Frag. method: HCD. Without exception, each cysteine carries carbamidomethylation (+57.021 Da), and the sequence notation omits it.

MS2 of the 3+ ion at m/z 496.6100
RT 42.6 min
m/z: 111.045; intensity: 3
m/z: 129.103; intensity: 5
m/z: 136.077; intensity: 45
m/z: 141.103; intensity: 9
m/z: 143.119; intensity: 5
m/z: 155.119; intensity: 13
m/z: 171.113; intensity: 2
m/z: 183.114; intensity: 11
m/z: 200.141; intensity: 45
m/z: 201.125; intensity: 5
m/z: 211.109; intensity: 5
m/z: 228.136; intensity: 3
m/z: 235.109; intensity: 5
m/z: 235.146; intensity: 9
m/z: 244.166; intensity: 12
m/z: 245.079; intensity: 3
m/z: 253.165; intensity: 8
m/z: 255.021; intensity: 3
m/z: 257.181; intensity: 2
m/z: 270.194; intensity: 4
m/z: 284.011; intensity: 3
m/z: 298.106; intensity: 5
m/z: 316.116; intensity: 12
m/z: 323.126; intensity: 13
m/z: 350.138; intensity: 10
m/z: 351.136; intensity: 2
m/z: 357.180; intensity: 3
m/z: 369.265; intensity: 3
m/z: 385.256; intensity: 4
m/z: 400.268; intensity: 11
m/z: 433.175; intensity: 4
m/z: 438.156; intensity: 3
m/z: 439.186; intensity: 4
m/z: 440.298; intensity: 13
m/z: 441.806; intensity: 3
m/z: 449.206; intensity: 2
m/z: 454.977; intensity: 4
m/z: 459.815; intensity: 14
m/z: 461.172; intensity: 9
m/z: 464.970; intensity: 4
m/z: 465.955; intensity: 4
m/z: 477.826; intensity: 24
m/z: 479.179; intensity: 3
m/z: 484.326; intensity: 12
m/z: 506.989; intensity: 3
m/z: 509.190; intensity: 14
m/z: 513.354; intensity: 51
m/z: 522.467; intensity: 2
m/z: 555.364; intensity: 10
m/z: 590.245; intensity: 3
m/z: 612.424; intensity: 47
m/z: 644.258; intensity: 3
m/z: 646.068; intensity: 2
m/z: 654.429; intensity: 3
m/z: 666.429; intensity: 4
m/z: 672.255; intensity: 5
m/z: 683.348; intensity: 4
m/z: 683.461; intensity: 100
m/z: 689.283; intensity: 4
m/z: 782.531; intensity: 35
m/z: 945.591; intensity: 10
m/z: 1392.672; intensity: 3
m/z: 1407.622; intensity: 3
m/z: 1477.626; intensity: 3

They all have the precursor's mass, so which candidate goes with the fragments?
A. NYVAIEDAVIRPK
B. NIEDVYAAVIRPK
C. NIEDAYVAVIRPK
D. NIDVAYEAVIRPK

Answer: C (NIEDAYVAVIRPK).

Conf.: probable, 90%
Explained peaks:
244.17,y2
400.27,y3
513.35,y4
257.18,y4^2
612.42,y5
683.46,y6
782.53,y7
945.59,y8
228.14,b2
357.18,b3
129.10,y1-H2O
666.43,y6-NH3
211.11,b2-NH3
689.28,b6-NH3
200.14,a2
143.12,int. VA-CO
171.11,int. VA
235.11,int. AY
245.08,int. ED
270.19,int. IR
298.11,int. EDA-H2O
316.12,int. EDA
350.14,int. DAY
369.27,int. VIR
440.30,int. AVIR
449.21,int. DAYV
479.18,int. EDAY
136.08,Imm-Y